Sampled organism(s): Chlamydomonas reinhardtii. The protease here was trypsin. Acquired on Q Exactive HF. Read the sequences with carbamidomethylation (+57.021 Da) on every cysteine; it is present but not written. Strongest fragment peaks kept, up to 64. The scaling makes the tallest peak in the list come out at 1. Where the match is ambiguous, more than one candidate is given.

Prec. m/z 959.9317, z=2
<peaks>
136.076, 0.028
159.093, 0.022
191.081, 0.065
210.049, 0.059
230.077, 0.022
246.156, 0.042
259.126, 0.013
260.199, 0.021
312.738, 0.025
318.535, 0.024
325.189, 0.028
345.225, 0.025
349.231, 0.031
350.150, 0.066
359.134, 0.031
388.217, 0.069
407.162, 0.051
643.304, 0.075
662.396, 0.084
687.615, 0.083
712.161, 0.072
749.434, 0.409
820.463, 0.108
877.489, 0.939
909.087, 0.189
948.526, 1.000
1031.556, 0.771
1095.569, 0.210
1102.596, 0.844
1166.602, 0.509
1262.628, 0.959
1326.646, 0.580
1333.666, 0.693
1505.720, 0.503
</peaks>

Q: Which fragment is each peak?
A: y2 +AR (246.156), y3 +V (345.225), y6 +GFL (662.396), y7 +S (749.434), y8 +A (820.463), y9 +G (877.489), y10 +A (948.526), y11 +M(+15.99) (1095.569), y12 +A (1166.602), b2 +YW (350.150), y12-CH4SO (1102.596), y13-CH4SO (1262.628), y14-CH4SO (1333.666), y16-CH4SO (1505.720), internal WGD (359.134), imm(Y) (136.076), imm(W) (159.093)

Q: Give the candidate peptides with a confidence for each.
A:
- YWGDACAM(+15.99)AGASGFLVAR, high, 99%

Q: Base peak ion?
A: m/z 948.526 corresponds to y10, i.e. the last 10 residues (AGASGFLVAR), charge 1+.

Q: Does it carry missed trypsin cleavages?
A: It has none.

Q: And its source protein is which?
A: Uncharacterized protein (CHLRE_07g349200v5, A0A2K3DL49), residues 50 to 67.

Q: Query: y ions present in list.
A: y2, y3, y6, y7, y8, y9, y10, y11 and y12.